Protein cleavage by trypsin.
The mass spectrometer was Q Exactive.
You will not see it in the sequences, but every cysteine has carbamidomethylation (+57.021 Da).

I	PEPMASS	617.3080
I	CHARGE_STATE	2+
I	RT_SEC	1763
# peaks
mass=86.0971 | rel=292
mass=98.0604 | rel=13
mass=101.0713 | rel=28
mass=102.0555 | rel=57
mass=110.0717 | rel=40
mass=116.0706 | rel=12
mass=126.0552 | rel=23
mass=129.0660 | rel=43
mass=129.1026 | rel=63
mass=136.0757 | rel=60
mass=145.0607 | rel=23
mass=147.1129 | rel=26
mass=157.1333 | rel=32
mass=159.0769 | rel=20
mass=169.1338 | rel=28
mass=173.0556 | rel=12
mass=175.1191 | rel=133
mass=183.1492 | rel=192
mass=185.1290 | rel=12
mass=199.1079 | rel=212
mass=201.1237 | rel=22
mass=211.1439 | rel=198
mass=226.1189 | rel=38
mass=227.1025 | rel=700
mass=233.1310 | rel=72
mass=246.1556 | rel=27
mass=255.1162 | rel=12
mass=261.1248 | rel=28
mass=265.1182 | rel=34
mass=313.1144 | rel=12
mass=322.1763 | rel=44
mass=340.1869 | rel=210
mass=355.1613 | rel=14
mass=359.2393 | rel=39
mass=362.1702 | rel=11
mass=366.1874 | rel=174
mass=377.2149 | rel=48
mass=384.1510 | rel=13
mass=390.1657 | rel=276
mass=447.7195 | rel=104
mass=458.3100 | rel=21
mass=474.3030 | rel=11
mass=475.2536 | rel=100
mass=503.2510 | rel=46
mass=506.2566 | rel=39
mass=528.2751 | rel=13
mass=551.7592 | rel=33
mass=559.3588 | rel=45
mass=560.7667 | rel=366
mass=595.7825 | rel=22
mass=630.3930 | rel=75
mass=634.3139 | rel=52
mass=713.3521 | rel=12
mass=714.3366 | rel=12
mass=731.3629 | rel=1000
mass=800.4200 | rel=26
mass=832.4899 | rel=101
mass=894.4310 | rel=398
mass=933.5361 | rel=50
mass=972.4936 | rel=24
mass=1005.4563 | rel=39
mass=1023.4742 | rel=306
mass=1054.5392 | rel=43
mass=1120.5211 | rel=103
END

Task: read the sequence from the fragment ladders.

Neutral mass 1232.601 Da (precursor m/z 617.3080, 2+).

y series, read from the C-terminus, starting from water plus a proton (19.018):
y1 175.1191: +156.1013 = R
y3 377.2149: +202.0958 = a gap consistent with A + M, or T + T
y4 506.2566: +129.0417 = E
y5 634.3139: +128.0573 = Q
y6 731.3629: +97.0490 = P
y7 894.4310: +163.0681 = Y
y8 1023.4742: +129.0432 = E
y9 1120.5211: +97.0469 = P
Gap between the last y ion and the whole peptide (MH+): 113.09 = L/I

b-ion ladder, read starting at the N-terminus, from a single proton (1.007):
b2 211.1439: +210.1366 = a gap consistent with L/I + P
b3 340.1869: +129.0430 = E
b4 503.2510: +163.0641 = Y

That gives LPEYPQE<gap 202.0958>R; these steps do not settle the rest. Read L as L or I.

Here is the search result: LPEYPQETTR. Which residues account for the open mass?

The gap of 202.0958 is TT, calculated 202.095.
Calculated mass 1232.604 Da; observed 1232.601 Da.

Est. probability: 0.99
Annotation:
175.1191: y1
377.2149: y3
506.2566: y4
634.3139: y5
731.3629: y6
366.1874: y6²⁺
894.4310: y7
447.7195: y7²⁺
1023.4742: y8
1120.5211: y9
560.7667: y9²⁺
211.1439: b2
340.1869: b3
503.2510: b4
713.3521: y6-H2O
714.3366: y6-NH3
1005.4563: y8-H2O
551.7592: y9-H2O²⁺
322.1763: b3-H2O
183.1492: a2
475.2536: a4
199.1079: int PE-CO
226.1189: int PQ
227.1025: int PE
261.1248: int YP
355.1613: int PQE
390.1657: int PEY
86.0971: immonium L/I
101.0713: immonium Q
102.0555: immonium E
136.0757: immonium Y